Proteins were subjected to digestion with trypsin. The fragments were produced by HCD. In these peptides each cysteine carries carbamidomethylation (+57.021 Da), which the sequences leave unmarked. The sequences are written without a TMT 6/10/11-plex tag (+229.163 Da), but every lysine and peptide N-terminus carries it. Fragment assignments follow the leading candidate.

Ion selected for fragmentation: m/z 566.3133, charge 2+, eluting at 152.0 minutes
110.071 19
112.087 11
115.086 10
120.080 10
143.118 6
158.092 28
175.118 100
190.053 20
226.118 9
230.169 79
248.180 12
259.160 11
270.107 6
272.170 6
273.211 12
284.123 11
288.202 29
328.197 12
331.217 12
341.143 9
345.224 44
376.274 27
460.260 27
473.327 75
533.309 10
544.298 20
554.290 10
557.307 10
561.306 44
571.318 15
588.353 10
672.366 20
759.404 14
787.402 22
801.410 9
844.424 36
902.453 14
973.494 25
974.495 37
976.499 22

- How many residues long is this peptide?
  Residue count: 8.

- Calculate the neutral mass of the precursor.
  In daltons, 1130.612, from (m/z − 1.00728) × 2.

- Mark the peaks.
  [(175.118, "y1 +R"), (288.202, "y2 +L"), (345.224, "y3 +G"), (571.318, "y5 +PE"), (672.366, "y6 +T"), (801.410, "y7 +E"), (331.217, "b1 +T"), (460.260, "b2 +E"), (561.306, "b3 +T"), (787.402, "b5 +PE"), (844.424, "b6 +G"), (158.092, "y1-17"), (328.197, "y3-17"), (554.290, "y5-17"), (533.309, "a3"), (759.404, "a5"), (557.307, "prec-18^2+"), (284.123, "internal PEG"), (112.087, "Imm-R-17"), (230.169, "cleaved tag")]

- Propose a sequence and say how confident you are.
  TETPEGLR
How sure: 99%
Other possibilities: n/a

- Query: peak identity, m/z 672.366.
  For m/z 672.366, the assignment is y6: the last 6 residues (TPEGLR), charge 1+.

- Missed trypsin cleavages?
  Zero missed sites.

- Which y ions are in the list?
  y1, y2, y3, y5, y6 and y7.

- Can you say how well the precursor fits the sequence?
  Calculated m/z: 566.3140; error: -1.2 ppm.